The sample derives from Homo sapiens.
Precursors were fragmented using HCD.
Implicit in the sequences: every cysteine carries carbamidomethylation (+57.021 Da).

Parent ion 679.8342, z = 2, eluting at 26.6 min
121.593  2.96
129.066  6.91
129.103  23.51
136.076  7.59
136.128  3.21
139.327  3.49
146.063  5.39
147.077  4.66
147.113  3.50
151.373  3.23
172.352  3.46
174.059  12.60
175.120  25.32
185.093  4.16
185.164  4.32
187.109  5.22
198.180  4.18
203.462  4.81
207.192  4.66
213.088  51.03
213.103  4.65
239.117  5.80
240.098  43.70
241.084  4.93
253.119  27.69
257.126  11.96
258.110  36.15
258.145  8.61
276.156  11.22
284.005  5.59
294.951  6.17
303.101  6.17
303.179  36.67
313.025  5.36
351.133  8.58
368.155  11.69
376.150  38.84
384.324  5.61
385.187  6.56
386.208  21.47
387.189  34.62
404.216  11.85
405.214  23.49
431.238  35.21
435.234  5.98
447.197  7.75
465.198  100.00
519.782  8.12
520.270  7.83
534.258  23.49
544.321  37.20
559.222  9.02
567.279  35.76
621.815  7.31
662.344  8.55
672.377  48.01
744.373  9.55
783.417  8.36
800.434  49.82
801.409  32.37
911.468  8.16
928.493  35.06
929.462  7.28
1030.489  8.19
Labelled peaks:
800.43: y6
672.38: y5
544.32: y4
303.18: y2
431.24: y3
928.49: y7
175.12: y1
174.06: b1
559.22: b4
783.42: y6-NH3
911.47: y7-NH3
520.27: y8-NH3^2+
385.19: internal QQQ
303.10: b2
146.06: a1
Possible sequences:
1) [+42.0106]-MEQQQQLQQR (confidence 0.90)
Monoisotopic mass: 1357.6408 Da
Precursor mass error: +9.6 ppm
Share of listed intensity explained: 31%
Source protein: Mitochondrial import receptor subunit TOM22 homolog (TOMM22, Q9NS69)
Position in protein: 108-117
Taxon: Homo sapiens
Stretches of unproven order: none